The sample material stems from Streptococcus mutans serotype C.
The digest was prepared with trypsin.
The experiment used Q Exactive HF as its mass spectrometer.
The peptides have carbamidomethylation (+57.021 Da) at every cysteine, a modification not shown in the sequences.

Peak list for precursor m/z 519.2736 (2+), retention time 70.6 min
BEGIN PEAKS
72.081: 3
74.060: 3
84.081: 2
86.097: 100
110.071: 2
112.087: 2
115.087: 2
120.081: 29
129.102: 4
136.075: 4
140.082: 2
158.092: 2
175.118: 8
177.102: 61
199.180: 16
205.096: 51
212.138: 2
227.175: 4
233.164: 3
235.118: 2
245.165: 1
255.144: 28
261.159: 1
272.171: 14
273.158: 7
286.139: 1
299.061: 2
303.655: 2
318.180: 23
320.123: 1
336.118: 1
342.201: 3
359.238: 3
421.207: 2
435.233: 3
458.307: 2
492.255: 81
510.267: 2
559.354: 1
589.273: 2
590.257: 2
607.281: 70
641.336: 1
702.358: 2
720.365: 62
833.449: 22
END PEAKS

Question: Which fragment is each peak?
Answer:
175.118,y1+ +R
272.171,y2+ +P
435.233,y3+ +Y
492.255,y4+ +G
607.281,y5+ +D
720.365,y6+ +L
833.449,y7+ +L
205.096,b2+ +GF
318.180,b3+ +L
158.092,y1-NH3+
255.144,y2-NH3+
589.273,y5-H2O+
590.257,y5-NH3+
702.358,y6-H2O+
177.102,a2+
510.267,parent-H2O++
199.180,LL-CO internal
227.175,LL internal
233.164,FL-CO internal
261.159,FL internal
286.139,LDG internal
336.118,DGY internal
342.201,LLD internal
86.097,imm L/I
112.087,imm R-NH3
120.081,imm F
136.075,imm Y

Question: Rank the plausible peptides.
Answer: GFLLDGYPR [0.99]

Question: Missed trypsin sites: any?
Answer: Zero.

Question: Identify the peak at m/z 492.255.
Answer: At m/z 492.255: y4+, corresponding to the last 4 residues (GYPR), charge 1+.

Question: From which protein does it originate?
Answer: Adenylate kinase (adk, Q8DS33), residues 81 to 89.

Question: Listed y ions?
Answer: y1, y2, y3, y4, y5, y6 and y7.